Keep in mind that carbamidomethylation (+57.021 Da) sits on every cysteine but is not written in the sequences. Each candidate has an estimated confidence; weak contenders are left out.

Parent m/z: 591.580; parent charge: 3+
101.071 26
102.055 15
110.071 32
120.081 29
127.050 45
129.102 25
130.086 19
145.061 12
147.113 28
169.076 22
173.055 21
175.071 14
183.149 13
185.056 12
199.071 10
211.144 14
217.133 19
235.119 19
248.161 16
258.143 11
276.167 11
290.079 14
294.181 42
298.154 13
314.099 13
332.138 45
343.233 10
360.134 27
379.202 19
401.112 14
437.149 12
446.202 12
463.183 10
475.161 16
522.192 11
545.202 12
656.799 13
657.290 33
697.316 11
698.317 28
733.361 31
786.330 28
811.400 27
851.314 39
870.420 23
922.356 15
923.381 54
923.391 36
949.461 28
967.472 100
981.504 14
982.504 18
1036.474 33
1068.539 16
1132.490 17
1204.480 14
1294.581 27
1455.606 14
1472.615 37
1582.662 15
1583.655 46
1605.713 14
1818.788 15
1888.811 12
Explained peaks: 147.113 y1 +K | 248.161 y2 +T | 379.202 y3 +M | 657.290 y5 +YD | 786.330 y6 +E | 923.391 y7 +H | 1036.474 y8 +L | 656.799 y10++ +EF | 1472.615 y11 +C | 173.055 b2 +GD | 129.102 y1-H2O | 130.086 y1-NH3 | 1294.581 y10-H2O | 1582.662 y12-H2O | 1583.655 y12-NH3 | 145.061 a2 | 437.149 int. CEF | 545.202 int. HEYD | 101.071 immonium Q | 102.055 immonium E | 110.071 immonium H | 120.081 immonium F
Putative peptide: GDQCEFLHEYDMTK (high, 99%)
PTMs: only the fixed ones | Elemental formula: C75H109N19O27S2 | Calculated mass: 1771.7182 Da | Bond coverage: 10 of 13 | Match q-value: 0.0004 | Precursor neutral mass: 1771.718 Da | Order not shown by the fragments: G1-D2, E5-F6, Y10-D11

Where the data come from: Proteolytic enzyme: trypsin. The measurements were made on Orbitrap Fusion Lumos.